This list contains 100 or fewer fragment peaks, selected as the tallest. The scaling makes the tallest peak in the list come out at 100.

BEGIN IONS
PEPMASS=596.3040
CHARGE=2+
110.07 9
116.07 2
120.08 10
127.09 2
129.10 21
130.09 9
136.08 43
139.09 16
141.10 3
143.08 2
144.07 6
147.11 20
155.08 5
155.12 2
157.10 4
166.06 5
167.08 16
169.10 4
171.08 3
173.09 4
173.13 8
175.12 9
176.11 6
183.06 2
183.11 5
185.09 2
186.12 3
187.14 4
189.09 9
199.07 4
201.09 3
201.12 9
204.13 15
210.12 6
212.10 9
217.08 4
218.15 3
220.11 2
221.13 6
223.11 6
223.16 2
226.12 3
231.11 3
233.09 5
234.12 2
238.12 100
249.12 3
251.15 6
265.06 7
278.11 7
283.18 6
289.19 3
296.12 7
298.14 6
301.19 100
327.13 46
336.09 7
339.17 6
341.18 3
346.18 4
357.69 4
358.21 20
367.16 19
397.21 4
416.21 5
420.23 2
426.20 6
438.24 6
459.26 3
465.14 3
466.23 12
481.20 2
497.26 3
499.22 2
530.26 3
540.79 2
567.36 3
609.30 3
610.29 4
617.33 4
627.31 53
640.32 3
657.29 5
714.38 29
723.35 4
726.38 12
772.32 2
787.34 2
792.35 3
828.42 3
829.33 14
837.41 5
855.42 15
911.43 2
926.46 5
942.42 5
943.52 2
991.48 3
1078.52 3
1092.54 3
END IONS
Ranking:
1) LSYNPGTTPNK (99%)
Formula: C52H82N14O18
Monoisotopic mass: 1190.5932 Da
Precursor mass error: +0.2 ppm
Matched intensity: 21%
Backbone bonds with an ion: 8 of 10
Measured neutral mass: 1190.593 Da
Ion assignments: [(147.11, "y1"), (358.21, "y3"), (459.26, "y4"), (617.33, "y6"), (714.38, "y7"), (357.69, "y7^2"), (828.42, "y8"), (991.48, "y9"), (1078.52, "y10"), (201.12, "b2"), (129.10, "y1-H2O"), (130.09, "y1-NH3"), (341.18, "y3-NH3"), (183.11, "b2-H2O"), (346.18, "b3-H2O"), (173.13, "a2"), (136.08, "immonium Y")]

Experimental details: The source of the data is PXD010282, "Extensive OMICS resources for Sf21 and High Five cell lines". Species listed for the study: Spodoptera frugiperda and Trichoplusia ni. Sample details: strain: Sf21; material: cells; extract: tryptic peptides, high pH reversed-phase prefractionated; method: MaxQuant Andromeda peak list, HCD FTMS. Proteolysis: trypsin. Fragment peaks have been charge-reduced to 1+ wherever their charge could be determined.